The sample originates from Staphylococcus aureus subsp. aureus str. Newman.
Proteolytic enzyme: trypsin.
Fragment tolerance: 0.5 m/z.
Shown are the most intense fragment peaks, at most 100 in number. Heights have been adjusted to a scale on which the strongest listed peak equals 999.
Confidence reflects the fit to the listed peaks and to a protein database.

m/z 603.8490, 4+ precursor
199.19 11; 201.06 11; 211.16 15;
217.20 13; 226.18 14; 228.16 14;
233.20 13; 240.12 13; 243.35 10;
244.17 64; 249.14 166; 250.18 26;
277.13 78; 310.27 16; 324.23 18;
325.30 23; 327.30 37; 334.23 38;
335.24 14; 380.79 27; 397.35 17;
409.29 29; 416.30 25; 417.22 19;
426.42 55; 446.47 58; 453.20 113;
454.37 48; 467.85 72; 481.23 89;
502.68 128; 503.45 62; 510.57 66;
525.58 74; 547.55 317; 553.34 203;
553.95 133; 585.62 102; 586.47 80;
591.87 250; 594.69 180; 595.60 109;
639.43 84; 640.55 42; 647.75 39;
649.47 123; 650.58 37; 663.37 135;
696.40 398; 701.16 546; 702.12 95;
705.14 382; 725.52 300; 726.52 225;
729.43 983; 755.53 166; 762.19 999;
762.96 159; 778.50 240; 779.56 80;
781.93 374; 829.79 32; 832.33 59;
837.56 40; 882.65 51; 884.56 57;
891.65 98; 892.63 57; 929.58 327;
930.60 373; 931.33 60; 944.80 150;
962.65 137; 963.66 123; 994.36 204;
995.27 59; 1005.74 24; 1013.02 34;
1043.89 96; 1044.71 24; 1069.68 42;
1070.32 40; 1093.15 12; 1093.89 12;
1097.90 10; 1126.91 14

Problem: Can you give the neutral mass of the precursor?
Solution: Taking the proton mass 1.00728 off the m/z and then multiplying by 4 gives 2411.367 Da.

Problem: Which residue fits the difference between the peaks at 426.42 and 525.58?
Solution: Measured gap 99.16 versus residue mass 99.07: a match to valine (V).

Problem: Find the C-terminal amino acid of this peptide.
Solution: Lysine, symbol K.

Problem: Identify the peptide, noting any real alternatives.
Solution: KVVVVDDEKPIADILEFNLKK
Certainty: 99%

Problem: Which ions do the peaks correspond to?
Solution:
- y5, 649.47
- y5²⁺, 325.30
- y6 +E, 778.50
- y7 +L, 891.65
- y7²⁺, 446.47
- y12²⁺, 701.16
- y14²⁺ +EK, 829.79
- y15³⁺ +D, 591.87
- y16²⁺ +D, 944.80
- y17²⁺ +V, 994.36
- y17³⁺, 663.37
- y18²⁺ +V, 1043.89
- y19³⁺ +V, 729.43
- b3 +KVV, 327.30
- b4 +V, 426.42
- b5 +V, 525.58
- b7 +DD, 755.53
- b8 +E, 884.56
- b13²⁺, 705.14
- b16²⁺ +ILE, 882.65
- b18²⁺ +FN, 1013.02
- b19²⁺ +L, 1069.68
- b4-NH3, 409.29
- y5+i, 650.58
- y6+i, 779.56
- y7+i, 892.63

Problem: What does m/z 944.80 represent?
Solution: m/z 944.80 represents y16²⁺, namely the last 16 residues (DDEKPIADILEFNLKK), charge 2+.

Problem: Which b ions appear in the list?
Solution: b3, b4, b5, b7, b8, b13, b16, b18 and b19.

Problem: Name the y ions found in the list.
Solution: y5, y6, y7, y12, y14, y15, y16, y17, y18 and y19.